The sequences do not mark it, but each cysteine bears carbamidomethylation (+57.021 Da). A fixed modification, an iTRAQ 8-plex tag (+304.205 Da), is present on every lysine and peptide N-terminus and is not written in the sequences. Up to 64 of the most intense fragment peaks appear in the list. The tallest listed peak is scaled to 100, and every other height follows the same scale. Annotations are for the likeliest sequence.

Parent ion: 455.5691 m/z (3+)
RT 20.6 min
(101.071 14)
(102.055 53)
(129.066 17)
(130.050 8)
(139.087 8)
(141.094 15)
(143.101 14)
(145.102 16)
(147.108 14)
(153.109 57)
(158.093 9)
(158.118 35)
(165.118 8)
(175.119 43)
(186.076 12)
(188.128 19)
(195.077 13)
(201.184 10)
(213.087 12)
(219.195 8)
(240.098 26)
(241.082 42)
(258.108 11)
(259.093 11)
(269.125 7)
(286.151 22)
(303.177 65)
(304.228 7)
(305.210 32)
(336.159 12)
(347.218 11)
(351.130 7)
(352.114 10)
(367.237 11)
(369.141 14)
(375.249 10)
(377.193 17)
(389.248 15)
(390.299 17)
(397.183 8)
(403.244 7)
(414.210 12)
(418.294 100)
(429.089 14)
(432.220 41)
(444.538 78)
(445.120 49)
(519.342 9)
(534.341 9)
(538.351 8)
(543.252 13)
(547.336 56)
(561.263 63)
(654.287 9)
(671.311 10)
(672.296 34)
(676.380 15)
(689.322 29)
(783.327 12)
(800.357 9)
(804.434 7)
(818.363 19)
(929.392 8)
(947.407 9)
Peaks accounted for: y1 at 175.119, y2 at 303.177, y3 at 432.220, y4 at 561.263, y5 at 689.322, y6 at 818.363, y7 at 947.407, b1 at 418.294, b2 at 547.336, b3 at 676.380, b4 at 804.434, y1-NH3 at 158.093, y2-NH3 at 286.151, y3-H2O at 414.210, y4-H2O at 543.252, y5-H2O at 671.311, y5-NH3 at 672.296, y5-H2O++ at 336.159, y6-H2O at 800.357, y7-H2O at 929.392, a1 at 390.299, a2 at 519.342, internal-EQ-H2O at 240.098, internal-EE-H2O at 241.082, internal-EQ at 258.108, internal-EE at 259.093, Q immonium at 101.071, E immonium at 102.055, intact tag at 305.210
Proposed sequence: IEEQEEQR [confident, 99%]
Modified residues: only the fixed ones | Chemical formula: C49[13C]7H93N16[15N]O22 | Calculated monoisotopic mass: 1363.6886 Da | Bonds covered: 7 of 7 | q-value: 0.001 | Neutral mass: 1363.685 Da

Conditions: The sample was prepared from Rattus rattus. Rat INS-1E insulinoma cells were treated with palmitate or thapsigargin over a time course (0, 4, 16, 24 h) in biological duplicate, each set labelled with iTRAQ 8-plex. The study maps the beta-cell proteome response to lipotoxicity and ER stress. The sample: material: INS-1E insulinoma cells; strain: INS-1E. Digestion protease: trypsin. For these measurements the instrument was LTQ Orbitrap Velos and fragmentation was done by HCD.